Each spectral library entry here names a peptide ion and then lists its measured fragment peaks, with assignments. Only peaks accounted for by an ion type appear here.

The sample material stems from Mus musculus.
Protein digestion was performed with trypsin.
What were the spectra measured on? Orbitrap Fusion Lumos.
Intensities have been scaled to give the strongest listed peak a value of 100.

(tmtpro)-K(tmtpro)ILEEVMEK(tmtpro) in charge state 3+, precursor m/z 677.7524
451.322 : 100 <y1> / 611.392 : 50 <b5(2+)> / 305.216 : 45 <intact tag> / 711.404 : 31 <y3> /
580.372 : 29 <y2> / 660.926 : 23 <b6(2+)> / 546.875 : 19 <b4(2+)> / 369.264 : 19 <b1(2+)> /
562.359 : 17 <y2-H2O> / 810.473 : 15 <y4> / 482.350 : 13 <b3(2+)> / 425.805 : 12 <b2(2+)> /
737.521 : 12 <b1> / 1221.787 : 11 <b5> / 1181.647 : 9 <y7>
Match probability: 0.99